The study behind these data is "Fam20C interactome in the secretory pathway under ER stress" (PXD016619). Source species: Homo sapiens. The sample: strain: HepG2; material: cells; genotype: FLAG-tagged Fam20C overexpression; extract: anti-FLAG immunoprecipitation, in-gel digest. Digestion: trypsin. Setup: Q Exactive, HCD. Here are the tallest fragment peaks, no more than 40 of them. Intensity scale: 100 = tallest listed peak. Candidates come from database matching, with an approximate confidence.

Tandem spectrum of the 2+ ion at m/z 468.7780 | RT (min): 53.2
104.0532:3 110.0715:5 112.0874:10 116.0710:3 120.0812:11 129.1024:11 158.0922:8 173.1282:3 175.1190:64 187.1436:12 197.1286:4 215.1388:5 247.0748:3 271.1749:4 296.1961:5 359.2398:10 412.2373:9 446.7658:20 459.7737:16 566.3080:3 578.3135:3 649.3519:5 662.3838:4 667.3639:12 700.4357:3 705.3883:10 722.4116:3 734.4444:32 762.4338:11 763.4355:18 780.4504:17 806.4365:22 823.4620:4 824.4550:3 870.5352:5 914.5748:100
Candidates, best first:
1. ITVLEALR + a sodium ion in place of a proton (+21.982 Da) (site open) (90%)
Observed mass: 935.541 Da
Marked peaks:
- Imm-R-NH3, 112.0874
- y1-NH3+, 158.0922
- y1+, 175.1190
- a2+, 187.1436
- b2-H2O+, 197.1286
- b2+, 215.1388
- y2-NH3+, 271.1749
- b3-H2O+, 296.1961
- y3+, 359.2398
- y7++, 412.2373
- precursor-H2O++, 459.7737
- b5+, 578.3135
- b6+, 649.3519
- y6-NH3+, 705.3883
- y6+, 722.4116
- a7+, 734.4444
- b7+, 762.4338
- y7-NH3+, 806.4365
- y7+, 823.4620